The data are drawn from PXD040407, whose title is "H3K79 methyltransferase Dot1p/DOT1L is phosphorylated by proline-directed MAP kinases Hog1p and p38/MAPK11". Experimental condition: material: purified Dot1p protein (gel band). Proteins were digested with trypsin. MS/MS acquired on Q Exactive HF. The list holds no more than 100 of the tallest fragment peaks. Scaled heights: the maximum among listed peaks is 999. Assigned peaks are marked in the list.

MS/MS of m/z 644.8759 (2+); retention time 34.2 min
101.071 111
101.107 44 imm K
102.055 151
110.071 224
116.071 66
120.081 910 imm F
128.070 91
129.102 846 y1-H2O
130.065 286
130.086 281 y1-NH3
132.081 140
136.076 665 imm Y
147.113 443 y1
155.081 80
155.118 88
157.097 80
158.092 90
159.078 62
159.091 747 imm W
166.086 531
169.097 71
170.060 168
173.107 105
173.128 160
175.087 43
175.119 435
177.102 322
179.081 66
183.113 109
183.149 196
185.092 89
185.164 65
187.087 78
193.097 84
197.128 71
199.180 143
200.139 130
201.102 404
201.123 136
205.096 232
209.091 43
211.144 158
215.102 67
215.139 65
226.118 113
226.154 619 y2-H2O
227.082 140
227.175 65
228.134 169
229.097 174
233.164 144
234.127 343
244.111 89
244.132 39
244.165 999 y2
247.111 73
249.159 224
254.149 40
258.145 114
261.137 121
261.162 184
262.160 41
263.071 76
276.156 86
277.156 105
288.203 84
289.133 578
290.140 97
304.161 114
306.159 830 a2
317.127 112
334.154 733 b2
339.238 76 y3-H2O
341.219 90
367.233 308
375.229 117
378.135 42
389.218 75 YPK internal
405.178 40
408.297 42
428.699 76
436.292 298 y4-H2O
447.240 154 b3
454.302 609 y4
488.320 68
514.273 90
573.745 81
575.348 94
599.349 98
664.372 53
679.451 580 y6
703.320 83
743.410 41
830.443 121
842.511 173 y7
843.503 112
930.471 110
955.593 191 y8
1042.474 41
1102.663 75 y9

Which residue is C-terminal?
Residue: lysine (K).

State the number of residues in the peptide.
10 residues in total.

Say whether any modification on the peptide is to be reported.
No modification to report.

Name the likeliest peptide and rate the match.
WFLYPKPLPK
Confidence: 99%
Other contenders: nothing close

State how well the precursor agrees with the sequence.
m/z (calc) = 644.8763; error = -0.6 ppm.